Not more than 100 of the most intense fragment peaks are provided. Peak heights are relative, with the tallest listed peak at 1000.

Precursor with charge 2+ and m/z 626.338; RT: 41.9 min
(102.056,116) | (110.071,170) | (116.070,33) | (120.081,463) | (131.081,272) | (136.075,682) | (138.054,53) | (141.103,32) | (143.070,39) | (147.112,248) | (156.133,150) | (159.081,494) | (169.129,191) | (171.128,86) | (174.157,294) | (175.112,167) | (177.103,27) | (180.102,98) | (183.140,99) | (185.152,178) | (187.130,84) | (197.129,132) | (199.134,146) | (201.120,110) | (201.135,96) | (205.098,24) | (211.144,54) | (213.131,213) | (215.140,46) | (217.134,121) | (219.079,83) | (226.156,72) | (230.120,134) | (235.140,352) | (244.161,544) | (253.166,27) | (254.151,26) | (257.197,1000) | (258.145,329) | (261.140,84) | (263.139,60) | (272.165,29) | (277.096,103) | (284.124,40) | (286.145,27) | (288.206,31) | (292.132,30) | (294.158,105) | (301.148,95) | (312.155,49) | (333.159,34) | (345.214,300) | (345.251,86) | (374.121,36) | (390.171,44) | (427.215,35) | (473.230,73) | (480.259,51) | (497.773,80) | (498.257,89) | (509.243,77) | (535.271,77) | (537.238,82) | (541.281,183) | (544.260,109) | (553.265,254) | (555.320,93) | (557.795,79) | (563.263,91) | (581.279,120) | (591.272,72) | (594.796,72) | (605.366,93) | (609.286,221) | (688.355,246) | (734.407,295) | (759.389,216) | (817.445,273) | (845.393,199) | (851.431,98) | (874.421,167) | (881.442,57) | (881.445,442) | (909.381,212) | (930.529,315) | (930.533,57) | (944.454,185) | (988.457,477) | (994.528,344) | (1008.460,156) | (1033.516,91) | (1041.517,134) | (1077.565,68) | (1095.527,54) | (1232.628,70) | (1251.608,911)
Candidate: SAVLM[Oxidation]EFITPK
How sure: 0.99
Close rivals: none
Modified residues: oxidation on M5
Elemental formula: C57H94N12O17S
Calculated mass: 1250.6581 Da
Matched intensity: 24%
Cleavages seen: 6 of 10
Measured neutral mass: 1250.661 Da
Specificity: one end was not made by the enzyme
Order not fixed by the main ion series: S1-V3, F7-I8, T9-P10
Fragment assignments:
immonium F 120.081
y7+ 881.445
y8+ 994.528
b3+ 258.145
y8-CH4SO+ 930.529
y3+ 345.214
y6+ 734.407
y7-CH4SO+ 817.445
a2+ 131.081
y1+ 147.112
immonium E 102.056
y5+ 605.366
internal-LM[Oxidation]EF 537.238
y8++ 497.773
y2-H2O+ 226.156
internal-LM[Oxidation]E 390.171

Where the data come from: Proteolytic enzyme: trypsin.